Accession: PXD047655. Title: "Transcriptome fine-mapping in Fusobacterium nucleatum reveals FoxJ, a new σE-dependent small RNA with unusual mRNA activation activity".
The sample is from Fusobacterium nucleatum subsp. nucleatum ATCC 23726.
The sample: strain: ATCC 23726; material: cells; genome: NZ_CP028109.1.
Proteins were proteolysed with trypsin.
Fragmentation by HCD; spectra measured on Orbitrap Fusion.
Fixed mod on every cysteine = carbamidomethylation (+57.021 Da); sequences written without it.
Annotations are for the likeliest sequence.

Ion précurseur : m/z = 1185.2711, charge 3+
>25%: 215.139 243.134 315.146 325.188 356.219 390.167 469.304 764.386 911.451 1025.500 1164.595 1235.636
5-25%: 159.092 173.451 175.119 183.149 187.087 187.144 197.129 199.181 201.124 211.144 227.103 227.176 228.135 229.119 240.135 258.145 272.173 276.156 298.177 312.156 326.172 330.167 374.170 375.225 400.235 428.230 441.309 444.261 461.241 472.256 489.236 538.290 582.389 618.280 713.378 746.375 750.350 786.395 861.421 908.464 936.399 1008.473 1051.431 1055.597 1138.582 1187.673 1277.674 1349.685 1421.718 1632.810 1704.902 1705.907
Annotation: 764.386 is y6 | 243.134 is b2 | 356.219 is b3 | 1235.636 is y10 | 469.304 is b4 | 1025.500 is y8 | 390.167 is int. PEY | 215.139 is a2 | 911.451 is y7 | 325.188 is int. NPI | 538.290 is y4 | 227.103 is int. PE | 1349.685 is y11 | 183.149 is int. PI-28 | 489.236 is int. PEYV | 258.145 is y2-18 | 227.176 is int. LL | 201.124 is int. VT | 441.309 is a4 | 276.156 is y2 | 199.181 is int. LL-28 | 229.119 is int. ID | 211.144 is int. PI | 472.256 is int. PINF | 618.280 is int. PEYVE | 375.225 is y3 | 228.135 is int. IN | 374.170 is int. FPE | 1138.582 is y9 | 1008.473 is y8-17 | 582.389 is b5 | 746.375 is y6-18 | 1632.810 is b14
Putative peptide: IELLIDEGTFKEEDVTLTSANPINFPEYVEK
Chance of being right: 0.90
Could also be: none
PTMs: none; Monoisotopic mass: 3552.7763 Da; Neutral mass: 3552.791 Da; Residues whose order the peaks leave open: I1-E2, D6-D14, V15-A20, P26-E27, E30-K31